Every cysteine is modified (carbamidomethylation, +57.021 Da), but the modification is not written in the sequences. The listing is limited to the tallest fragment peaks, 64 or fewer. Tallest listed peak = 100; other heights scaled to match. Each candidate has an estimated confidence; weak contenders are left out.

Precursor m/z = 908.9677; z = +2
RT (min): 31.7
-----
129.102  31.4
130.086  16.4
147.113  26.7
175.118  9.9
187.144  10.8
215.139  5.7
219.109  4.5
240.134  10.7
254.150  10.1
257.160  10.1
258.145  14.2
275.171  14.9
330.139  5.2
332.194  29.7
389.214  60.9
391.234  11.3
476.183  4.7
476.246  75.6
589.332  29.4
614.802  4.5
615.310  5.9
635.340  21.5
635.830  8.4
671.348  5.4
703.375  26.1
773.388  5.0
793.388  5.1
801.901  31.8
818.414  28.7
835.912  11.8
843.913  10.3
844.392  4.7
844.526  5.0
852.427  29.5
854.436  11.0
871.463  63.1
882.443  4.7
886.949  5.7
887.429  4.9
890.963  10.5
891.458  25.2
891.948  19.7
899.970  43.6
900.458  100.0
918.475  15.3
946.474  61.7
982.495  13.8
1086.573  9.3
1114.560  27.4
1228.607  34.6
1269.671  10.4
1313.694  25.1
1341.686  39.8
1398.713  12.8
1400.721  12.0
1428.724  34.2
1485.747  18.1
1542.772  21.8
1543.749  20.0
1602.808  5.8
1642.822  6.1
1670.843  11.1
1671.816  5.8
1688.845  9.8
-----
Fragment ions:
m/z 147.11: y1
m/z 275.17: y2
m/z 332.19: y3
m/z 389.21: y4
m/z 476.25: y5
m/z 589.33: y6
m/z 703.38: y7
m/z 871.46: y9
m/z 1269.67: y12
m/z 635.34: y12^2+
m/z 1398.71: y13
m/z 773.39: y14^2+
m/z 1602.81: y15
m/z 801.90: y15^2+
m/z 852.43: y16^2+
m/z 215.14: b2
m/z 818.41: b7
m/z 946.47: b8
m/z 1114.56: b10
m/z 1228.61: b11
m/z 614.80: b11^2+
m/z 1341.69: b12
m/z 671.35: b12^2+
m/z 1428.72: b13
m/z 1485.75: b14
m/z 1542.77: b15
m/z 1670.84: b16
m/z 835.91: b16^2+
m/z 129.10: y1-H2O
m/z 130.09: y1-NH3
m/z 257.16: y2-H2O
m/z 258.15: y2-NH3
m/z 854.44: y9-NH3
m/z 982.50: y10-NH3
m/z 793.39: y15-NH3^2+
m/z 843.91: y16-NH3^2+
m/z 254.15: b3-H2O
m/z 187.14: a2
m/z 918.48: a8
m/z 1086.57: a10
m/z 1313.69: a12
m/z 1400.72: a13
m/z 1642.82: a16
m/z 899.97: parent-H2O^2+
m/z 900.46: parent-NH3^2+
m/z 330.14: internal SGGQ
m/z 615.31: b11^2+ iso1
Top candidate: LTGFENRQPANLSGGQK [99%]
Modified residues: none
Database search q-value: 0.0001
Precursor neutral mass: 1815.921 Da
Residues whose order the peaks leave open: N6-R7, P9-A10

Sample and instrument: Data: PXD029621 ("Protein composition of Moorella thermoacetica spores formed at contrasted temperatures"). Material from Moorella thermoacetica ATCC 39073 was analysed. Conditions of this sample: strain: ATCC 39073; material: spores; treatment: sporulation at 55 °C; medium: meat liver agar; extract: total spore protein extract. Cleaved with trypsin. Fragmentation: HCD; instrument: Exactive Plus.